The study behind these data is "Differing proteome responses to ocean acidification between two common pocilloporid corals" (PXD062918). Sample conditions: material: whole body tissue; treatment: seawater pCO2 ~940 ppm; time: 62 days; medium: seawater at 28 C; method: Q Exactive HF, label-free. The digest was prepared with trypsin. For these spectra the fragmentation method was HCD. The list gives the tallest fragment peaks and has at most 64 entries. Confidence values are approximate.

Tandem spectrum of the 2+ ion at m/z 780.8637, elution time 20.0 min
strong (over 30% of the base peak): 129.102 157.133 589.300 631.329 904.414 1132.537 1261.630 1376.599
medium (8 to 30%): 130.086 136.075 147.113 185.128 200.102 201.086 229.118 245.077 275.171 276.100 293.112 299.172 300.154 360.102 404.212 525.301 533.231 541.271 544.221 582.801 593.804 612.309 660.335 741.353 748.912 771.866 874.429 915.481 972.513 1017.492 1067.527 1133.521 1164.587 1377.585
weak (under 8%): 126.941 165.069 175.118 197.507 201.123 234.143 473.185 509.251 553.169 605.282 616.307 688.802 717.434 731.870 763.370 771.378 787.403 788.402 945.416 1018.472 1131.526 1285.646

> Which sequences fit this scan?
AIDEDIYEAHEGAK
ID confidence: 99%

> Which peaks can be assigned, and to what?
147.113 is y1 | 275.171 is y3 | 404.212 is y4 | 541.271 is y5 | 612.309 is y6 | 741.353 is y7 | 904.414 is y8 | 1017.492 is y9 | 509.251 is y9++ | 1132.537 is y10 | 1376.599 is y12 | 688.802 is y12++ | 185.128 is b2 | 300.154 is b3 | 544.221 is b5 | 129.102 is y1-H2O | 130.086 is y1-NH3 | 201.123 is y2-NH3 | 157.133 is a2 | 771.866 is precursor-H2O++ | 201.086 is internal-EA | 229.118 is internal-ID | 245.077 is internal-DE | 293.112 is internal-YE | 360.102 is internal-DED | 473.185 is internal-IDED | 136.075 is imm(Y)

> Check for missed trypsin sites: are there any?
No missed sites.

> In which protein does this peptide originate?
Tyrosine-protein kinase (Src42A, A0A2B4RMG5), residues 392 to 405.